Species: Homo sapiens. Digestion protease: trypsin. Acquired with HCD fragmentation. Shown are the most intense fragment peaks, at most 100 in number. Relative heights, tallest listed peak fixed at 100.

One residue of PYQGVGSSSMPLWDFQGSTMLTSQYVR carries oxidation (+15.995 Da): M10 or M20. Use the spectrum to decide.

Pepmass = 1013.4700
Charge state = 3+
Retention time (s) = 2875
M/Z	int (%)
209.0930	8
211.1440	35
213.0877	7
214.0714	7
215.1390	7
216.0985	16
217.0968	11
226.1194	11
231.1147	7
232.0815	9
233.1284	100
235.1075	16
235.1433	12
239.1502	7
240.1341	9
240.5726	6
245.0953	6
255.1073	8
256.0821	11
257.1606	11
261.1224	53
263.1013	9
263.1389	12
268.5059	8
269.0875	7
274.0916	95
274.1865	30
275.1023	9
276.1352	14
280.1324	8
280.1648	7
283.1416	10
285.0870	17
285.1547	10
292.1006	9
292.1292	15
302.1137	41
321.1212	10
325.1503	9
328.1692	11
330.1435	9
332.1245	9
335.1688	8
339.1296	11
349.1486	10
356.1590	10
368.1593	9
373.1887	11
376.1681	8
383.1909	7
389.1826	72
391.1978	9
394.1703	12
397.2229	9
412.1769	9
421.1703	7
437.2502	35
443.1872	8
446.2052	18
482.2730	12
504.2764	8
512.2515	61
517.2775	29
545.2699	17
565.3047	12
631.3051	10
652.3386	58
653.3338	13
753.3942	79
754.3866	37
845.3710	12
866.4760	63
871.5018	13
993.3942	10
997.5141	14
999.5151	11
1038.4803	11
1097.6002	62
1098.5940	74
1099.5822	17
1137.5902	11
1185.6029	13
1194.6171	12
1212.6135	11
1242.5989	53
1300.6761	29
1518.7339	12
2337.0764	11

Putting the modification on M10 matches y8 at 997.5141, y10 at 1185.6029 and y11 at 1242.5989; putting it on M20 does not. The site is M10, that is, PYQGVGSSSM[Oxidation]PLWDFQGSTMLTSQYVR.

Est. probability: 0.99
Explained peaks:
m/z 274.1865: y2
m/z 437.2502: y3
m/z 565.3047: y4
m/z 652.3386: y5
m/z 753.3942: y6
m/z 866.4760: y7
m/z 997.5141: y8
m/z 1185.6029: y10
m/z 1242.5989: y11
m/z 261.1224: b2
m/z 389.1826: b3
m/z 446.2052: b4
m/z 545.2699: b5
m/z 257.1606: y2-NH3
m/z 845.3710: b9-H2O
m/z 993.3942: b10-NH3
m/z 233.1284: a2
m/z 517.2775: a5
m/z 285.1547: internal QGV
m/z 332.1245: internal SM[Oxidation]P
m/z 349.1486: internal YQG
m/z 391.1978: internal QYV
m/z 397.2229: internal PLW
m/z 512.2515: internal PLWD